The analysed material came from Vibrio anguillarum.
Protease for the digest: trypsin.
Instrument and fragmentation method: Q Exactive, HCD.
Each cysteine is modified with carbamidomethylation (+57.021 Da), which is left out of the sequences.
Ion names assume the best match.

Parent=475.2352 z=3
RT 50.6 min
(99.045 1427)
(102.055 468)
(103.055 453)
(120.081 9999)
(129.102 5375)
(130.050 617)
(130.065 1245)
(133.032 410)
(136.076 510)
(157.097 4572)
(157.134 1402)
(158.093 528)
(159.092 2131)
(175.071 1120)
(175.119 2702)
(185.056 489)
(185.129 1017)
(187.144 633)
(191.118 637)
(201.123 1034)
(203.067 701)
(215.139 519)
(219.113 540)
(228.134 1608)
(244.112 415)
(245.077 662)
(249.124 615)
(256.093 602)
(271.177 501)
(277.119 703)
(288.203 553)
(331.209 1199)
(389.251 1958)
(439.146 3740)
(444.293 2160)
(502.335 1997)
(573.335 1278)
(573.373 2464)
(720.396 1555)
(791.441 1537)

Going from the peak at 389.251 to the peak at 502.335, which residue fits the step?
It works out to 113.084, which fits leucine or isoleucine (L/I) (residue mass 113.084).

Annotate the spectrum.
[(120.08, "F immonium"), (175.12, "y1"), (573.37, "y5"), (159.09, "W immonium"), (502.34, "y4"), (389.25, "y3"), (157.13, "internal-AL-CO"), (175.07, "a2"), (185.13, "internal-AL"), (203.07, "b2"), (245.08, "internal-DE"), (191.12, "internal-FA-CO"), (187.14, "internal-LT-CO"), (256.09, "b3-H2O"), (288.20, "y2"), (219.11, "internal-FA"), (158.09, "y1-NH3"), (215.14, "internal-LT"), (271.18, "y2-NH3"), (185.06, "b2-H2O"), (102.06, "E immonium")]

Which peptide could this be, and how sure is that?
DSADEWFALTIR [99%]

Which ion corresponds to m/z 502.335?
m/z: 502.335 | Ion: y4 | Description: the last 4 residues (LTIR), charge 1+

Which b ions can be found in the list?
b2.